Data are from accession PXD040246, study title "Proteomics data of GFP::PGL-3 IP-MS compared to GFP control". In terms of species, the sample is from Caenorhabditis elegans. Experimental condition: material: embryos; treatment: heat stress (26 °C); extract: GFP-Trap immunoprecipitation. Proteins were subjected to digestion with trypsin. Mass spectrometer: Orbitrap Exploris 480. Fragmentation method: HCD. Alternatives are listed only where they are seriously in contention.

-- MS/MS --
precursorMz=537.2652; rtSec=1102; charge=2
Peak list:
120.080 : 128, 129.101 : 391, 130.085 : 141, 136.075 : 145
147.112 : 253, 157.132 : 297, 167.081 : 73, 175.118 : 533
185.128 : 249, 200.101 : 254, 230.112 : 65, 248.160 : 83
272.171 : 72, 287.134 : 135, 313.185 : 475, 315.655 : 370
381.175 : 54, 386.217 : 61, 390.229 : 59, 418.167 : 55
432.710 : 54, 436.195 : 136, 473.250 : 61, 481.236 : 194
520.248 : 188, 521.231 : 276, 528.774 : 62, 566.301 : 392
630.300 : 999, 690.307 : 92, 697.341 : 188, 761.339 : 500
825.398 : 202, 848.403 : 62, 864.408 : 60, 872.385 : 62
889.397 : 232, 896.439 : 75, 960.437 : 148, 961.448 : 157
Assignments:
a(2)	157.132
y(1)	175.118
b(2)	185.128
AQ internal	200.101
y(2)	272.171
b(3)	313.185
y(5)^2+	315.655
y(6)^2+	381.175
y(3)	386.217
y(5)-CH4SO	566.301
y(5)	630.300
y(6)-CH4SO	697.341
y(6)	761.339
y(7)-CH4SO	825.398
y(7)	889.397
y(8)-CH4SO	896.439
y(8)	960.437
y(8) iso1	961.448
Plausible peptides:
  IAQMPM[Oxidation]NPR [very high, 99%]
Molecular formula: C44H76N14O13S2 | Monoisotopic mass: 1072.5158 Da | Bond coverage: 7 of 8 | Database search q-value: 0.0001 | From protein: Transcriptional activator plp-1 (plp-1, Q94230) | Location: 119-127 | Measured neutral mass: 1072.516 Da | Order not fixed by the main ion series: P5-M6